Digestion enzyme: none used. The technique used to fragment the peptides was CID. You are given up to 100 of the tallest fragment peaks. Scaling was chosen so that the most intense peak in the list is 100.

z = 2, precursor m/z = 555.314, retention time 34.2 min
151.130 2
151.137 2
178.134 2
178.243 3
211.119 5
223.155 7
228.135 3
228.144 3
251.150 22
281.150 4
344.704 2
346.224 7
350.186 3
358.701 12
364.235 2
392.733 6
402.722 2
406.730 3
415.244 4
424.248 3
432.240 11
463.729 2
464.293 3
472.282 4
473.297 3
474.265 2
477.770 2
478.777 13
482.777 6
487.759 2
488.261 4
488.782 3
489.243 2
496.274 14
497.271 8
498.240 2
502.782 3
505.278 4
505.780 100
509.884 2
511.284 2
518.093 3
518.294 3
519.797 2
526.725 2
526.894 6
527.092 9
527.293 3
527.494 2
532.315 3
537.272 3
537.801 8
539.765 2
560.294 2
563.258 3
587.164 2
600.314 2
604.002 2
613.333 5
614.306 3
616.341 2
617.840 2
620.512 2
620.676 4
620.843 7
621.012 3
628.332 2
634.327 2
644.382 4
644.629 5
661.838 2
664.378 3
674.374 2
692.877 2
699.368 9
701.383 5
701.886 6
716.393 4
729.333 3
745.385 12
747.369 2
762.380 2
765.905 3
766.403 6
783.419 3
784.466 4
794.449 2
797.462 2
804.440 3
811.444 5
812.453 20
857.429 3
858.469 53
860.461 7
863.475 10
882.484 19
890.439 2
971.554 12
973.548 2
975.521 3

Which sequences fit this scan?
- ARAFNRIYV - very strong, 99%

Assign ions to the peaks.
{"281.150": "y2 +YV", "664.378": "y5 +NRI", "811.444": "y6 +F", "882.484": "y7 +A", "519.797": "y8 2+ +R", "228.144": "b2 +AR", "560.294": "b5 +AFN", "716.393": "b6 +R", "358.701": "b6 2+", "415.244": "b7 2+ +I", "511.284": "y8-NH3 2+", "211.119": "b2-NH3", "699.368": "b6-NH3", "350.186": "b6-NH3 2+", "812.453": "b7-NH3", "406.730": "b7-NH3 2+", "975.521": "b8-NH3", "488.261": "b8-NH3 2+"}
Probable co-eluting peptide: HLLERVDQV [z=2] - b2 251.150, b3 364.235, y5 616.341, y6 745.385, y7 858.469, b7 863.475, y8 971.554